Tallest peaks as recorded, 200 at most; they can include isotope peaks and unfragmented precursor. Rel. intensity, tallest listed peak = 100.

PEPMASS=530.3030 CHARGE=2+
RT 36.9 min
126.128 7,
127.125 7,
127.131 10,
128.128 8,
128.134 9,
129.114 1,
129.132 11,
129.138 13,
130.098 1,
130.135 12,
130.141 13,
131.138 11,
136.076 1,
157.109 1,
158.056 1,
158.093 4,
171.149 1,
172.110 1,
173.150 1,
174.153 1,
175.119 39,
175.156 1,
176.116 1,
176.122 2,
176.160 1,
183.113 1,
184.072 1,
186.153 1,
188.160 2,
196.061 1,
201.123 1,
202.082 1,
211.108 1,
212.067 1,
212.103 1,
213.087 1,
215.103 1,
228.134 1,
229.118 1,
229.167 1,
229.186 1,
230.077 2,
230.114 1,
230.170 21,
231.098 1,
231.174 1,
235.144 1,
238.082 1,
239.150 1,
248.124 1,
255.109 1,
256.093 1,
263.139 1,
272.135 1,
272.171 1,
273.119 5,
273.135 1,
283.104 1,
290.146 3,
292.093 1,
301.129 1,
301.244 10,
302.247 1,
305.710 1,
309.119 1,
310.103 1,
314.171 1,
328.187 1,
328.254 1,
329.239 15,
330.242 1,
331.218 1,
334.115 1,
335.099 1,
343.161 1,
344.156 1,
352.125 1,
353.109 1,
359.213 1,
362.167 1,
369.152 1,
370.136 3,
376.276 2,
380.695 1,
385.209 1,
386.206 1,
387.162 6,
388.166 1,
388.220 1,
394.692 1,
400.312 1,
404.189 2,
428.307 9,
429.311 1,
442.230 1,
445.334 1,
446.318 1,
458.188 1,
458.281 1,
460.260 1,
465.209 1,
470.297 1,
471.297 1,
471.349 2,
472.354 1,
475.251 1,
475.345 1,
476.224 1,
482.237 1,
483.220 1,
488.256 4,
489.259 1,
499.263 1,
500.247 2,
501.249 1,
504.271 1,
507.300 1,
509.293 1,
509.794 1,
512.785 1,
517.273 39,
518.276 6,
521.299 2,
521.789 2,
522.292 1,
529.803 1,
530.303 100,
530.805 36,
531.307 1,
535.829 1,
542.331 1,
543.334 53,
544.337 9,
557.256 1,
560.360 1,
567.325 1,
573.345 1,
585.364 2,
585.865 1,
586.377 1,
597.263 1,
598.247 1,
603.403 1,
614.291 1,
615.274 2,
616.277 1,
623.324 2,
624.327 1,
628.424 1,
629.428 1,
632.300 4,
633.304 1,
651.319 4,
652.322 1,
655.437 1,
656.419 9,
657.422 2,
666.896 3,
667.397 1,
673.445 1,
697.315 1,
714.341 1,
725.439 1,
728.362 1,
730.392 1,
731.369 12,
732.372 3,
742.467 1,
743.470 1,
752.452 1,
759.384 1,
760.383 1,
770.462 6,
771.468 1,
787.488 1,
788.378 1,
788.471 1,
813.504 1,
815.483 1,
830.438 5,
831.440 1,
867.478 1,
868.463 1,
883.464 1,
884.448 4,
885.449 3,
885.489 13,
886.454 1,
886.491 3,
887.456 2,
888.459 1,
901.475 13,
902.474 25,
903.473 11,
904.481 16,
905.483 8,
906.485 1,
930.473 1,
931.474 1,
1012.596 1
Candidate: [TMT6plex]-VVDINDR
Confidence: 99%
Also possible: nothing close
Calculated mass: 1058.5923 Da; Cleavages seen: 6 of 6; Residues whose order the peaks leave open: none
What each peak is: 126.128 tag reporter, 127.125 tag reporter, 127.131 tag reporter, 128.128 tag reporter, 128.134 tag reporter, 129.114 imm R, 129.132 tag reporter, 129.138 tag reporter, 130.135 tag reporter, 130.141 tag reporter, 131.138 tag reporter, 157.109 y1-H2O, 158.093 y1-NH3, 175.119 y1, 176.122 y1 isotope, 201.123 internal-DI-CO, 202.082 internal-ND-CO, 215.103 internal-VD, 228.134 internal-IN, 229.118 internal-DI, 230.077 internal-ND, 230.170 cleaved tag, 231.174 cleaved tag isotope, 272.135 y2-H2O, 273.119 y2-NH3, 290.146 y2, 301.244 a1, 302.247 a1 isotope, 328.187 internal-VDI, 329.239 b1, 330.242 b1 isotope, 343.161 internal-DIN, 387.162 y3-NH3, 388.166 y3-NH3 isotope, 400.312 a2, 404.189 y3, 428.307 b2, 429.311 b2 isotope, 442.230 internal-VDIN, 458.188 internal-DIND, 499.263 y4-H2O, 500.247 y4-NH3, 501.249 y4-NH3 isotope, 517.273 y4, 518.276 y4 isotope, 521.299 prec-H2O^2+, 521.789 prec-NH3^2+, 522.292 prec-NH3^2+ isotope, 530.303 prec^2+, 530.805 prec^2+ isotope, 531.307 prec^2+ 2nd isotope, 543.334 b3, 544.337 b3 isotope, 614.291 y5-H2O, 615.274 y5-NH3, 616.277 y5-NH3 isotope, 628.424 a4, 629.428 a4 isotope, 632.300 y5, 633.304 y5 isotope, 656.419 b4, 657.422 b4 isotope, 714.341 y6-NH3, 731.369 y6, 732.372 y6 isotope, 742.467 a5, 743.470 a5 isotope, 752.452 b5-H2O, 770.462 b5, 771.468 b5 isotope, 867.478 b6-H2O, 868.463 b6-NH3, 885.489 b6, 886.491 b6 isotope

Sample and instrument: The analysed material came from Drosophila melanogaster. Sample conditions: run type: fraction series; strain: w1118; material: thorax (skeletal muscle), male; mixed conditions: age 1 week and 8 weeks; fraction: 11. The digesting enzyme was trypsin. The instrument in this experiment was Orbitrap Fusion; ions were fragmented by HCD.